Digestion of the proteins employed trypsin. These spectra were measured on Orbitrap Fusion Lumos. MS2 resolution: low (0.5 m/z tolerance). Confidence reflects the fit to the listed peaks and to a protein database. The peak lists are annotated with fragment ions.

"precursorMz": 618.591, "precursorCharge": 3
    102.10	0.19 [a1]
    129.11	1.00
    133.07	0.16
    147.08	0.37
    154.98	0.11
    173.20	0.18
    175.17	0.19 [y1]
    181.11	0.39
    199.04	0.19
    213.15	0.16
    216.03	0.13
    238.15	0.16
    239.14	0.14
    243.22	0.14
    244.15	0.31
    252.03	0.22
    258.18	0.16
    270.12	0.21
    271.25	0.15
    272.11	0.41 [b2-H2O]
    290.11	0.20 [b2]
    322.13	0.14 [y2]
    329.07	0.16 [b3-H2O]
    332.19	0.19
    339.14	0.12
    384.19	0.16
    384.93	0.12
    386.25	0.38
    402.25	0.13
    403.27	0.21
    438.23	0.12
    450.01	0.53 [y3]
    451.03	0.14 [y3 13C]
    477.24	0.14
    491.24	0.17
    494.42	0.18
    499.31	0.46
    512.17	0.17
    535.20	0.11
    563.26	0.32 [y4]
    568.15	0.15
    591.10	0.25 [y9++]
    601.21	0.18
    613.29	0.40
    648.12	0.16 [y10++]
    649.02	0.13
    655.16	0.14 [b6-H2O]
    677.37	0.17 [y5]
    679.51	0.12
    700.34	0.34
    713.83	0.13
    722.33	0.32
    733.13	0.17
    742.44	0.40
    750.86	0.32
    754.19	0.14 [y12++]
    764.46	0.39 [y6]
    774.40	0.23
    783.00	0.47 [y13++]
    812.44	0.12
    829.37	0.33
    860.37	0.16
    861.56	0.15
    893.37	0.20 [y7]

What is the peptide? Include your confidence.
EC(cam)GPDNKC(cam)ESNLQM(ox)R, near certain, 99%

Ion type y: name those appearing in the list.
y1, y2, y3, y4, y5, y6, y7, y9, y10, y12 and y13.